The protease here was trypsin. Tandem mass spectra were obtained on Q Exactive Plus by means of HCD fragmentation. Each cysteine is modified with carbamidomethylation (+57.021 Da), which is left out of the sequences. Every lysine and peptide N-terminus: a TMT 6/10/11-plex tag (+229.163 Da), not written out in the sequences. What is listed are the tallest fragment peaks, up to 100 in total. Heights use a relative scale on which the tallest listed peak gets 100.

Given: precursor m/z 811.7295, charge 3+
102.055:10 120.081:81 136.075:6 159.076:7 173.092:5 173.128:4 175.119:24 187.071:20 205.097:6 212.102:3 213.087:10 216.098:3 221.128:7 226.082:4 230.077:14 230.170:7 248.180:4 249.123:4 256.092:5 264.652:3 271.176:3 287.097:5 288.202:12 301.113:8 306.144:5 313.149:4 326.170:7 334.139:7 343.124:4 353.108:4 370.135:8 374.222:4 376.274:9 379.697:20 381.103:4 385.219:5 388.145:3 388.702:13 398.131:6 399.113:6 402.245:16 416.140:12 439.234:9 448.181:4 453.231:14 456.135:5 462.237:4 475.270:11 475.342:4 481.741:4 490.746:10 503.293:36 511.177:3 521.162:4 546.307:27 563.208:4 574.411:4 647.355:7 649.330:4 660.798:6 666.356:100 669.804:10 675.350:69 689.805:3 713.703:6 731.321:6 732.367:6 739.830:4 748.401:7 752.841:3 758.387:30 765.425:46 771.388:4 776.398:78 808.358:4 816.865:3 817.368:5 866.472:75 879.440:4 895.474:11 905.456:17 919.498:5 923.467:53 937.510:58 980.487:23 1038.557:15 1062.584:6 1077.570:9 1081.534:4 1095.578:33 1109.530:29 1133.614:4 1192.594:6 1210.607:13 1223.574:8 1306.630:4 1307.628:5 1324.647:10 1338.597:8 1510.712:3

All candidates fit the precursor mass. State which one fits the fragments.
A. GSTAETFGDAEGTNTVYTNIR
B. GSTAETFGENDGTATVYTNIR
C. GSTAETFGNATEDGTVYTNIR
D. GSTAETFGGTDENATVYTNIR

GSTAETFGENDGTATVYTNIR, candidate B.

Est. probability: 99%
Assignments: 175.119 -> y1 | 288.202 -> y2 | 402.245 -> y3 | 503.293 -> y4 | 666.356 -> y5 | 765.425 -> y6 | 866.472 -> y7 | 937.510 -> y8 | 1038.557 -> y9 | 1095.578 -> y10 | 1210.607 -> y11 | 1324.647 -> y12 | 1510.712 -> y14 | 374.222 -> b2 | 475.270 -> b3 | 546.307 -> b4 | 675.350 -> b5 | 776.398 -> b6 | 923.467 -> b7 | 980.487 -> b8 | 1109.530 -> b9 | 1223.574 -> b10 | 1338.597 -> b11 | 271.176 -> y2-NH3 | 385.219 -> y3-NH3 | 649.330 -> y5-NH3 | 748.401 -> y6-NH3 | 919.498 -> y8-H2O | 1077.570 -> y10-H2O | 1192.594 -> y11-H2O | 1306.630 -> y12-H2O | 1307.628 -> y12-NH3 | 758.387 -> b6-H2O | 905.456 -> b7-H2O | 647.355 -> a5 | 895.474 -> a7 | 1081.534 -> a9 | 159.076 -> int. GT | 173.092 -> int. TA | 187.071 -> int. GE | 205.097 -> int. FG | 216.098 -> int. TN | 221.128 -> int. TF-CO | 230.077 -> int. ND | 249.123 -> int. TF | 287.097 -> int. NDG | 301.113 -> int. GEN | 306.144 -> int. TFG | 334.139 -> int. FGE | 388.145 -> int. NDGT | 416.140 -> int. GEND | 448.181 -> int. FGEN | 102.055 -> imm E | 120.081 -> imm F | 136.075 -> imm Y | 230.170 -> tag ion